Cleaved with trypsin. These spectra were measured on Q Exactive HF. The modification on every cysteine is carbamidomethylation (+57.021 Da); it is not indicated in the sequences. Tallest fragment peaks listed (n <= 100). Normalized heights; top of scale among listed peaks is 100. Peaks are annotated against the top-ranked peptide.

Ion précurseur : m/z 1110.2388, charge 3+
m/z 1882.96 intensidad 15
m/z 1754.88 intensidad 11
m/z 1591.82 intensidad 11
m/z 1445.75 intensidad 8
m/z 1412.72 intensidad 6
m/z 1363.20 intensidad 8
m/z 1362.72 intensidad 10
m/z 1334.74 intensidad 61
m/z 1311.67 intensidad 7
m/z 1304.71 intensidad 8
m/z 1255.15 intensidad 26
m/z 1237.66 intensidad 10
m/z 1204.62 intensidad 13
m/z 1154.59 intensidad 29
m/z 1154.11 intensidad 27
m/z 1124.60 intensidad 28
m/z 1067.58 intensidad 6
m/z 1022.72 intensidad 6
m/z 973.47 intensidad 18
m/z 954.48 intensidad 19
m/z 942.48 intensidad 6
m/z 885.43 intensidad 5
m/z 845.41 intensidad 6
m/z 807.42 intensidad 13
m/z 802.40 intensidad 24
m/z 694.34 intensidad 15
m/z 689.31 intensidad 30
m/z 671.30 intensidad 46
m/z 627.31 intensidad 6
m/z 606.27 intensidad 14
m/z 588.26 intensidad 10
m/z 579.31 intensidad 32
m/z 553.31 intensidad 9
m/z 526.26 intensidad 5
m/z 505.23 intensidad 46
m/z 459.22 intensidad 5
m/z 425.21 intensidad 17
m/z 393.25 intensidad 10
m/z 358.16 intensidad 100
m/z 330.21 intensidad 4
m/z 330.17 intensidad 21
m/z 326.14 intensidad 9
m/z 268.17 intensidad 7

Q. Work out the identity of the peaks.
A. 393.25 [y3] | 579.31 [y5] | 694.34 [y6] | 807.42 [y7] | 954.48 [y8] | 1067.58 [y9] | 1124.60 [y10] | 1237.66 [y11] | 1334.74 [y12] | 1591.82 [y14] | 1754.88 [y15] | 1882.96 [y16] | 1154.11 [y20^2] | 1204.62 [y21^2] | 1255.15 [y22^2] | 1412.72 [y25^2] | 358.16 [b3] | 505.23 [b4] | 606.27 [b5] | 1445.75 [y13-17] | 588.26 [b5-18] | 689.31 [b6-18] | 802.40 [b7-18] | 330.17 [a3] | 268.17 [internal PLG] | 326.14 [internal PNN] | 425.21 [internal PNNV] | 553.31 [internal PNNVK]

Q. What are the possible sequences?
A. (+42.01)-SDLFTTITTPNNVKYEQPLGLFIDGEFVK
Chance of being right: 99%
Alternative assignments: none in contention